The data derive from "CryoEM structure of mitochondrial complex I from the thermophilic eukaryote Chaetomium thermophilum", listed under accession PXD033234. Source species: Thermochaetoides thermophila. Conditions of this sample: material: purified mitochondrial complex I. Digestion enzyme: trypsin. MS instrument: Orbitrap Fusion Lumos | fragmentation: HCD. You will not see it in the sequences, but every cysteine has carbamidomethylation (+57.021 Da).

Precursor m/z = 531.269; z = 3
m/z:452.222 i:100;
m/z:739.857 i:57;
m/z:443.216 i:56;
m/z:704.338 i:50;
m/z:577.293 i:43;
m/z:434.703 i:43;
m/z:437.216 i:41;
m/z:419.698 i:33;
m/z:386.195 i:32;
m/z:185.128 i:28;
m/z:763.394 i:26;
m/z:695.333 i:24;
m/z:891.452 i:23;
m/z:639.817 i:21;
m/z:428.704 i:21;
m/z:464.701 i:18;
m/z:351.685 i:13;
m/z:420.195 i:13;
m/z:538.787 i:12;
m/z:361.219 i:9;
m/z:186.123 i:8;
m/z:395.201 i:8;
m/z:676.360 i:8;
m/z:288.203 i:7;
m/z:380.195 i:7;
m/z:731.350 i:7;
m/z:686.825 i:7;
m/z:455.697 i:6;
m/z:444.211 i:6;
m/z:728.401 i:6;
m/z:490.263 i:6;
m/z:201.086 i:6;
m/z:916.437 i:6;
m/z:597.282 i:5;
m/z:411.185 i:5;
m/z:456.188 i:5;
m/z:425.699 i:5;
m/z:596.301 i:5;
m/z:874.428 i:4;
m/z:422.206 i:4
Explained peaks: 361.22: y3; 490.26: y4; 577.29: y5; 676.36: y6; 763.39: y7; 891.45: y8; 538.79: y10^2; 596.30: y11^2; 639.82: y12^2; 704.34: y13^2; 739.86: y14^2; 185.13: b2; 916.44: b9; 874.43: y8-17; 695.33: y13-18^2; 731.35: y14-17^2; 186.12: int GK; 201.09: int AE
Interpretation: LAESDGKQSVSESVR
Posterior probability: 0.99
Alternative assignments: n/a
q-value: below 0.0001; Residues whose order the peaks leave open: G6-K7, S13-R15